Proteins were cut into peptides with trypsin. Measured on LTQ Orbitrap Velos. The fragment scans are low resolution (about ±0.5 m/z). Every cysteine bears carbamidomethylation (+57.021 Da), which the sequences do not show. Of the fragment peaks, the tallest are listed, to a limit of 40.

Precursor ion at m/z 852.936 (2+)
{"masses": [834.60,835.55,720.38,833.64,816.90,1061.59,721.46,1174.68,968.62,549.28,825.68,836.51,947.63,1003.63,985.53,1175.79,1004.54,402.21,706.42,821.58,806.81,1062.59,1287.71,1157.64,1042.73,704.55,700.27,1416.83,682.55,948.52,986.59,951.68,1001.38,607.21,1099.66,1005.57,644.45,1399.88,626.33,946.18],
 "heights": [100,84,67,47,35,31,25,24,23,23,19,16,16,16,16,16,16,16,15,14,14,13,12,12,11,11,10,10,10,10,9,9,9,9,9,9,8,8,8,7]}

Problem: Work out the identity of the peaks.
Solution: y3 (402.21), y4 (549.28), y6 (720.38), y7 (833.64), y8 (947.63), y9 (1061.59), y10 (1174.68), y11 (1287.71), b6 (644.45), b9 (985.53), b10 (1042.73), y10-17 (1157.64), b6-18 (626.33), b9-17 (968.62), y12 or b13 (1416.83), y6+i (721.46), y8+i (948.52), b9+i (986.59), y9+i (1062.59), y10+i (1175.79)

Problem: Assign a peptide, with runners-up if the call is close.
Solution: SNSELLNNLGNFINR, 0.99

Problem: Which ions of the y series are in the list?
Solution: y3, y4, y6, y7, y8, y9, y10 and y11.

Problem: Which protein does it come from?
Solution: methionine--tRNA ligase (D5086_0000106460, A0A4V6A9P6), residues 397 to 411.

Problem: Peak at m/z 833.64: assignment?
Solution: At m/z 833.64 the ion is y7, which denotes the last 7 residues (LGNFINR), charge 1+.

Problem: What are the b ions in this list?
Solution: b6, b9 and b10.